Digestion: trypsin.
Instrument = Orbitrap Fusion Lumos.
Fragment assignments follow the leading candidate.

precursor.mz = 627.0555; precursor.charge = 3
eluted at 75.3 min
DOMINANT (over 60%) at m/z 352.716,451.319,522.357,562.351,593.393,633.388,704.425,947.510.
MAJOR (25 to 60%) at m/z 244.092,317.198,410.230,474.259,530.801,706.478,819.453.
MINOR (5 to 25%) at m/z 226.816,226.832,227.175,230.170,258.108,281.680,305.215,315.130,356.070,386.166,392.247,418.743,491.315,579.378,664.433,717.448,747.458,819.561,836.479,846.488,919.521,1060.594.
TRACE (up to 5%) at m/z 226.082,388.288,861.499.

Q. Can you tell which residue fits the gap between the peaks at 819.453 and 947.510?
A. The gap amounts to 128.057; the matching residue is glutamine (Q) at residue mass 128.059.

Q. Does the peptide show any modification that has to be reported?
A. Yes. To report: a TMTpro tag on the N-terminus and a TMTpro tag on K13.

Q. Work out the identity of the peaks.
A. internal II (227.18), internal DQ (244.09), internal AAD (258.11), intact tag (305.22), internal ADQ (315.13), internal AADQ (386.17), b1 (392.25), y1 (451.32), b2 (491.32), y2 (522.36), b3 (562.35), y3 (593.39), b4 (633.39), b5 (704.43), y4 (706.48), b6 (819.45), y5 (819.56), a7 (919.52), b7 (947.51), b8 (1060.59)

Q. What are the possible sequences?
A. (+304.21)-SVAAADQIIIAAK(+304.21), 0.99

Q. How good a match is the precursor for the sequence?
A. Using the theoretical m/z of 627.0551, one obtains an error of +0.6 ppm.

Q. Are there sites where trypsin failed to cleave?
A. Missed cleavages: none.